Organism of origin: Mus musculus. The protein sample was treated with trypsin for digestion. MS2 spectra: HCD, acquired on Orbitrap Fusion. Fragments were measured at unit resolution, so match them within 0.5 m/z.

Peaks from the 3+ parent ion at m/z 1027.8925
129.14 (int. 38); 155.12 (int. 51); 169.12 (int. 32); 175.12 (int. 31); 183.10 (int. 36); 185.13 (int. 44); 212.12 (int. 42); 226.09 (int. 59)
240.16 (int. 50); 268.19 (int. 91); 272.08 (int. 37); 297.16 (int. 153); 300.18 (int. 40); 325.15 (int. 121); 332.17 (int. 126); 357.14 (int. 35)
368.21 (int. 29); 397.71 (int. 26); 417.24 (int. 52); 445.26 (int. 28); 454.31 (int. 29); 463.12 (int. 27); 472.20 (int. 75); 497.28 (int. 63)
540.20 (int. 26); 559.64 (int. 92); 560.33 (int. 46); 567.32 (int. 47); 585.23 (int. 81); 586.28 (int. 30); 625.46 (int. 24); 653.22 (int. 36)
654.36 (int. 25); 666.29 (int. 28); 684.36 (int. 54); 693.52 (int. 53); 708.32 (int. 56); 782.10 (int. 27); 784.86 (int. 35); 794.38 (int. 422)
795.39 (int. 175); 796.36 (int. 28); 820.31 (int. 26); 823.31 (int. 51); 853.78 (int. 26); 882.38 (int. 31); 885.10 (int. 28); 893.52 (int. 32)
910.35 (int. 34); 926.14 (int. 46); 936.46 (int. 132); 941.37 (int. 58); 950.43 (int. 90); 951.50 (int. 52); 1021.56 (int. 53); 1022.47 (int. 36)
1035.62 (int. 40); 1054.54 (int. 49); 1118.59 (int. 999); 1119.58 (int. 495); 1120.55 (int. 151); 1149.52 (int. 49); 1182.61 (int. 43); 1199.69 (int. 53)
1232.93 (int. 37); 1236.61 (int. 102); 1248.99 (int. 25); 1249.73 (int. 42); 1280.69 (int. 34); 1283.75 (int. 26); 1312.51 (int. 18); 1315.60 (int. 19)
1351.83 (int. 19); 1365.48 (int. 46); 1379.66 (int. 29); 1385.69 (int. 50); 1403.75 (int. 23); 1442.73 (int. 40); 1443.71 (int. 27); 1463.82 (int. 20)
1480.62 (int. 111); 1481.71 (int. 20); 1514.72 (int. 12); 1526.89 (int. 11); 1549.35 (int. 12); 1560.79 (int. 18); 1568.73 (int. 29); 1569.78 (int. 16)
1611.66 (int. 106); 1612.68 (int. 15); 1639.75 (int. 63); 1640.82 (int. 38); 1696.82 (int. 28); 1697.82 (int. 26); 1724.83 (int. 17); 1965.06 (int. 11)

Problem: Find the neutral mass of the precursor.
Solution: With 1.00728 as the proton mass, (m/z − 1.00728) × 3 = 3080.656 Da.

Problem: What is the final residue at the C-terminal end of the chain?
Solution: Arginine [R].

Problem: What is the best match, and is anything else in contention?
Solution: ATLADIVEQLQEKEAGPGIPAGVPSLPQPR, 99%

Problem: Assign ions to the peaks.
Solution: b2-H2O (155.12); y1 (175.12); b3-H2O (268.19); y2 (272.08); b4 (357.14); y7++ (397.71); b5 (472.20); y4 (497.28); y11++ (559.64); b6-H2O (567.32); b6 (585.23); b6 isotope (586.28); b7-H2O (666.29); b7 (684.36); y14++ (693.52); b14++ (784.86); y7 (794.38); b15++ (820.31); y8 (893.52); b18++ (926.14); y9 or y19++ (950.43); y10 (1021.56); y10 isotope (1022.47); b10 (1054.54); y11 (1118.59); y11 isotope (1119.58); b11 (1182.61); y23++ (1199.69); b25++ (1236.61); y14 (1385.69); y15 (1442.73); y15 isotope (1443.71); b14 (1568.73); b14 isotope (1569.78); b15 (1639.75); b15 isotope (1640.82); b16 (1696.82); b16 isotope (1697.82)

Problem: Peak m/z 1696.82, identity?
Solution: Ion b16 is the peak at m/z 1696.82: the first 16 residues (ATLADIVEQLQEKEAG), charge 1+.

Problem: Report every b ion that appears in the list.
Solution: b4, b5, b6, b7, b10, b11, b14, b15, b16, b18 and b25.

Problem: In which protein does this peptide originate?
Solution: Spectrin beta chain (Sptbn4, Q8VIE5), residues 2317 to 2346.

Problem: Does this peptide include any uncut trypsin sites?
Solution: Cleavage was missed after K13, for a total of 1.